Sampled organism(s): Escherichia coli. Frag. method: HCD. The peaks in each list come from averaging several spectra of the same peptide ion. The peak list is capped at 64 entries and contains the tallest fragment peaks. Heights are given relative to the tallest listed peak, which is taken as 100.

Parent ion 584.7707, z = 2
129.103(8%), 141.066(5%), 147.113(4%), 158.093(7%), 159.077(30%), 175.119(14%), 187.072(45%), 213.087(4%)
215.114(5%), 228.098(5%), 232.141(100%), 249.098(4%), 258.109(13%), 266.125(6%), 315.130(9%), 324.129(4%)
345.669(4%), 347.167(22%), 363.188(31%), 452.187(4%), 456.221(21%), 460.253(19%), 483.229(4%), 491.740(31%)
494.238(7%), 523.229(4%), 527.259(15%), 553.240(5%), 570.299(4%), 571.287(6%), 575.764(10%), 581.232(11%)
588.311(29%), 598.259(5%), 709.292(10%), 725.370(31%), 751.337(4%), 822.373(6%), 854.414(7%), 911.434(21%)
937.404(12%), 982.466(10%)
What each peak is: y1 = 175.119, y2 = 232.141, y3 = 347.167, y4 = 460.253, y5 = 588.311, y6 = 725.370, y6²⁺ = 363.188, y7 = 854.414, y8 = 911.434, y8²⁺ = 456.221, y9 = 982.466, y9²⁺ = 491.740, y10²⁺ = 527.259, b2 = 187.072, b3 = 258.109, b4 = 315.130, b6 = 581.232, b7 = 709.292, b8 = 822.373, b9 = 937.404, y1-NH3 = 158.093, y2-NH3 = 215.114, y5-NH3 = 571.287, y9-NH3²⁺ = 483.229, a2 = 159.077, a6 = 553.240, prec-H2O²⁺ = 575.764, int(HQ) = 266.125, int(GEH) = 324.129, int(GEHQ) = 452.187, int(HQIN(deam)) = 494.238
Shortlist:
#1 DAAGEHQIN(deam)GR: firm, 99%
PTMs: deamidation on N9; Theoretical neutral mass: 1167.5269 Da; Matched intensity: 91%; Bonds covered: 10 of 10